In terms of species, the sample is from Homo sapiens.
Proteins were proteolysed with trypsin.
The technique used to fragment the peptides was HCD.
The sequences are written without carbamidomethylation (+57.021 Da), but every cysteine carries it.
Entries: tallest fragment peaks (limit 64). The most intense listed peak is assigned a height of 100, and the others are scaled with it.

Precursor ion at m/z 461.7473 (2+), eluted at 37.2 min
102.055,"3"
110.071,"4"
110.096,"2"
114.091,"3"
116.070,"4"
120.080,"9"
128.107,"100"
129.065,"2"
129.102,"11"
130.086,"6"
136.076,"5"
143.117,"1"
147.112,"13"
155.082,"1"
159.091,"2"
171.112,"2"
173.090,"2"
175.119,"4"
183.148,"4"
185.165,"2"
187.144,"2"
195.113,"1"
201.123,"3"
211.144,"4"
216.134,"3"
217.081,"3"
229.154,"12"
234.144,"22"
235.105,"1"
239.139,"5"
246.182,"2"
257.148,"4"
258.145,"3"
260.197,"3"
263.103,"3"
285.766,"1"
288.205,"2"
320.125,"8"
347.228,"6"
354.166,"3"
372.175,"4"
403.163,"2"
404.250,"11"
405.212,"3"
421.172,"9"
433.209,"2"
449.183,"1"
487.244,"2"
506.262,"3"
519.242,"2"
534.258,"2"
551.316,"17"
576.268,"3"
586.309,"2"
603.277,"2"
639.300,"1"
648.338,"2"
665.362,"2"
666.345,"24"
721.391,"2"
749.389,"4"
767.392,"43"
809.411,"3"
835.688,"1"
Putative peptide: (ac)-LTDFGLSK
Estimated probability: 90%
Alternative assignments: (ac)-ITDFGLSK (confidence 10%)
I/L variants: identical fragment masses.
Modifications: acetylation on the N-terminus | Formula: C42H67N9O14 | Monoisotopic mass: 921.4807 Da | Precursor error: -0.8 ppm | Explained intensity: 82% | Neutral mass: 921.480 Da | Residues whose order the peaks leave open: none
Peak labels (top candidate): {"F immonium": 120.080, "a1": 128.107, "y1-H2O": 129.102, "y1-NH3": 130.086, "int. GL-CO": 143.117, "y1": 147.112, "int. GL": 171.112, "int. LS": 201.123, "y2-H2O": 216.134, "int. TD": 217.081, "a2": 229.154, "y2": 234.144, "int. DF-CO": 235.105, "b2-H2O": 239.139, "b2": 257.148, "int. GLS": 258.145, "int. DF": 263.103, "int. DFG": 320.125, "y3": 347.228, "b3-H2O": 354.166, "b3": 372.175, "y4": 404.250, "int. FGLS": 405.212, "int. TDFG": 421.172, "int. DFGL": 433.209, "b4": 519.242, "y5": 551.316, "b5": 576.268, "y6-H2O": 648.338, "y6": 666.345, "y7-H2O": 749.389, "y7": 767.392}